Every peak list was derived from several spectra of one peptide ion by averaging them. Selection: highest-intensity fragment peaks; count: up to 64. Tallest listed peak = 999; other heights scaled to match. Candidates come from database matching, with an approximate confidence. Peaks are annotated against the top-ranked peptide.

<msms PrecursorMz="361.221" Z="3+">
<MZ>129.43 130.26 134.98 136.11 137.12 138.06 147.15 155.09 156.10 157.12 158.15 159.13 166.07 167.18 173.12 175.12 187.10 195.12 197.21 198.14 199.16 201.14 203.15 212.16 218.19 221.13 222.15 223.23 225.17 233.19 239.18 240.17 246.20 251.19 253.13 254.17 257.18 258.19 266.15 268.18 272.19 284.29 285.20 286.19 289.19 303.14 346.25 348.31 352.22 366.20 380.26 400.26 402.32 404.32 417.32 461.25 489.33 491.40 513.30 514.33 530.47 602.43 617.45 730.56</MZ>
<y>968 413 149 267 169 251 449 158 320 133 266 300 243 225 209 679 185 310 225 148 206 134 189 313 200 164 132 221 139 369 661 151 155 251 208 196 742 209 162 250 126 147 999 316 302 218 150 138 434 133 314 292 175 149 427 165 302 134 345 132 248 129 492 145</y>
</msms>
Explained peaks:
ion	m/z
y1	147.15
y2	303.14
y3	417.32
y4	530.47
y5	617.45
y6	730.56
b2	239.18
b3	352.22
b4++	233.19
y3-NH3	400.26
b2-H2O	221.13
Shortlist:
1) THLLSLNRK: high
Modified residues: none | Monoisotopic mass: 1080.6404 Da | Order taken from the database: T1-H2

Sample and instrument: Origin (species): Zea mays. The peptide ions were fragmented by HCD. Fragment tolerance: 0.5 m/z.